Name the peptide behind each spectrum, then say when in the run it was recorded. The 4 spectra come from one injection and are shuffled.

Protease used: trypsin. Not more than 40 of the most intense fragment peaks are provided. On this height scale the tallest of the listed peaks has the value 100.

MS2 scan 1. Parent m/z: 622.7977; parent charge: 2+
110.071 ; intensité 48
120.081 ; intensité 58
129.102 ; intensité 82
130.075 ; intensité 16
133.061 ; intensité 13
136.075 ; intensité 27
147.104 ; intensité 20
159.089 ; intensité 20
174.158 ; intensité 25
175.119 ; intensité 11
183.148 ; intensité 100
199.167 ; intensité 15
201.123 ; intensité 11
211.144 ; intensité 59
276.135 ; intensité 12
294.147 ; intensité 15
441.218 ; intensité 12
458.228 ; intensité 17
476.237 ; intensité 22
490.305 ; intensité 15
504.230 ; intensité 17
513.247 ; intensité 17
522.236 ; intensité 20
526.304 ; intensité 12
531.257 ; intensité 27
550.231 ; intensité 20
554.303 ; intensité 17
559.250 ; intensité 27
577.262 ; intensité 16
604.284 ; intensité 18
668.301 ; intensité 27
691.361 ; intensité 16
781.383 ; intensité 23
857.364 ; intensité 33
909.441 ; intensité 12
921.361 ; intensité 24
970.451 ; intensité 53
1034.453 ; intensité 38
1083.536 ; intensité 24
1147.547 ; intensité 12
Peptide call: PLLSDDYFM[Oxidation]K 99%
What each peak is: immonium F = 120.081, y1-H2O = 129.102, immonium Y = 136.075, a2 = 183.148, b2 = 211.144, y2 = 294.147, y3 = 441.218, y4 = 604.284, y7-CH4SO = 857.364, y7 = 921.361, y8-CH4SO = 970.451, y8 = 1034.453, y9-CH4SO = 1083.536, y9 = 1147.547
Recorded at 38.7 min

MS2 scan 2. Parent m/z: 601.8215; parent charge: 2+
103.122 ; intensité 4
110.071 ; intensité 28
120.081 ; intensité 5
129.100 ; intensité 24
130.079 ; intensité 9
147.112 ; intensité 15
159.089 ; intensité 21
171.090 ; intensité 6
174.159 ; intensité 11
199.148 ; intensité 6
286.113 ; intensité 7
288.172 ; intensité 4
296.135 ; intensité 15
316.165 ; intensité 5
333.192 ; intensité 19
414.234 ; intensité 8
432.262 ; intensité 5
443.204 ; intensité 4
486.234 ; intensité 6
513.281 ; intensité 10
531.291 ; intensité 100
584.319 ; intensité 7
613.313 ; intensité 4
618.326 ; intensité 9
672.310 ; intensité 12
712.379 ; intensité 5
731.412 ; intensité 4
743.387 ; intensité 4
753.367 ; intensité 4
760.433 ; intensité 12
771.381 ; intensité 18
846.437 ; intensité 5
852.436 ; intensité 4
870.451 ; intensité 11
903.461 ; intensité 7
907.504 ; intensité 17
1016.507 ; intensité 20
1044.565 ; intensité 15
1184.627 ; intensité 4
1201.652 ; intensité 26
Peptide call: TGHFTQVVWK 99%
What each peak is: immonium H = 110.071, immonium F = 120.081, y1 = 147.112, immonium W = 159.089, b3 = 296.135, y2-NH3 = 316.165, y2 = 333.192, y3 = 432.262, b4 = 443.204, int(QVVW) = 513.281, b6 = 672.310, a7 = 743.387, b7-H2O = 753.367, y6 = 760.433, b7 = 771.381, b8-H2O = 852.436, b8 = 870.451, y7 = 907.504, y8 = 1044.565
Recorded at 15.4 min

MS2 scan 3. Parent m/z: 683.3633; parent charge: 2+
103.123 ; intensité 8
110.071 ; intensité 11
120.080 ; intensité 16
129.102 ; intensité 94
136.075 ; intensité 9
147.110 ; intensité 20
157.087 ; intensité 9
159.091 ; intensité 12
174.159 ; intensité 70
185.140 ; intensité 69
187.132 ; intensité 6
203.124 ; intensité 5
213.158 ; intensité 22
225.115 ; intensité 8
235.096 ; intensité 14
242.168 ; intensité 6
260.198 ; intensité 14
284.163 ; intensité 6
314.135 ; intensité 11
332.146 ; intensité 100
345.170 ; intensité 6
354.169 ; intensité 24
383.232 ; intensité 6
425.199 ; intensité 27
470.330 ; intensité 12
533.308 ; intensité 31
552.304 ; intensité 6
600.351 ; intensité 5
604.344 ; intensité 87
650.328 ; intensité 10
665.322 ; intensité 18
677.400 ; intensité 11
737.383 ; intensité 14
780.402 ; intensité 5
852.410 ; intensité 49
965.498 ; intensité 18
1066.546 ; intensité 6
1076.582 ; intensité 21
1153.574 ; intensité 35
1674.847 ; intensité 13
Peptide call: LVSTIN[Deamidated]ANYLEK 99%
What each peak is: y1-H2O = 129.102, immonium Y = 136.075, y1 = 147.110, b2 = 213.158, b4-H2O = 383.232, y4 = 552.304, y6 = 737.383, y7 = 852.410, y8 = 965.498, y9 = 1066.546, y10 = 1153.574
Recorded at 32.7 min

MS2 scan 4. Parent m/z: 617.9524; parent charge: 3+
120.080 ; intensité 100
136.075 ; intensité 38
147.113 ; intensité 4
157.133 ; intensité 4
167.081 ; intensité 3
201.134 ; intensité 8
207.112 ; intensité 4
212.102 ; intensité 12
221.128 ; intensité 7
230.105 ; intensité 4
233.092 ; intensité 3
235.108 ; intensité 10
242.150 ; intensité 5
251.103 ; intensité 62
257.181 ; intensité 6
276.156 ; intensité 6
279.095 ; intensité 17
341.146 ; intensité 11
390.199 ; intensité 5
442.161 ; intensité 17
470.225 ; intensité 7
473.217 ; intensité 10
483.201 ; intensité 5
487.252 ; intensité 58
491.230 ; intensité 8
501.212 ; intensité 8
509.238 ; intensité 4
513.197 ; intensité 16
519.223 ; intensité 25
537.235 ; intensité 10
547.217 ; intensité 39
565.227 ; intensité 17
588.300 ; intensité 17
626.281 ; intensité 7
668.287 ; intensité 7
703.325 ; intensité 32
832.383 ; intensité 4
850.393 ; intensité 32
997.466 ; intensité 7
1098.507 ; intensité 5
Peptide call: DYYALQTFFN[Deamidated]TPNEK 99%
What each peak is: immonium F = 120.080, immonium Y = 136.075, y1 = 147.113, int(YA-CO) = 207.112, int(PN) = 212.102, int(YA) = 235.108, int(LQ) = 242.150, a2 = 251.103, y2 = 276.156, b2 = 279.095, int(PNE) = 341.146, y3 = 390.199, b3 = 442.161, y4-NH3 = 470.225, y4 = 487.252, b4 = 513.197, y5 = 588.300, b5 = 626.281, y6 = 703.325, y7-H2O = 832.383, y7 = 850.393, y8 = 997.466, y9 = 1098.507
Recorded at 58.3 min